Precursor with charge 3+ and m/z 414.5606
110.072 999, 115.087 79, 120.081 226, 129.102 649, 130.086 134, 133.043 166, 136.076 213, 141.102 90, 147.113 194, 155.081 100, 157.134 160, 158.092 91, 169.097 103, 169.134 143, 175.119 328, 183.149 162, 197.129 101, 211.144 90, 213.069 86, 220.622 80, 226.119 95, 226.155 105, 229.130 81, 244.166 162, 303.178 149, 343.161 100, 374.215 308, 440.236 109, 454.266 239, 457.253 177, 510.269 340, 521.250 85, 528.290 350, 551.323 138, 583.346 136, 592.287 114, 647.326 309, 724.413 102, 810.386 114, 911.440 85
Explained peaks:
m/z 175.119: y1 +R
m/z 374.215: y4 +GAA
m/z 521.250: y5 +M[+15.9949]
m/z 592.287: y6 +A
m/z 454.266: b4
m/z 551.323: b5 +P
m/z 158.092: y1-NH3
m/z 229.130: y2-NH3
m/z 457.253: y5-CH4SO
m/z 528.290: y6-CH4SO
m/z 724.413: y8-CH4SO
m/z 226.119: b2-H2O
Assignment: DKPLPVAM[+15.9949]GAAR, probability 99%
Modified residues: oxidation on M8
Chemical formula: C53H92N16O16S
Error: +0.1 ppm
Matched intensity: 28%
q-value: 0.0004

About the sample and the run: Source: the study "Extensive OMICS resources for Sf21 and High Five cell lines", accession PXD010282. Species listed for the study: Spodoptera frugiperda and Trichoplusia ni. Recorded for this sample: strain: Sf21; material: cells; extract: tryptic peptides, high pH reversed-phase prefractionated; method: MaxQuant Andromeda peak list, HCD FTMS. Proteins were proteolysed with trypsin. Charge deconvolution was applied to those fragments whose charge was readable.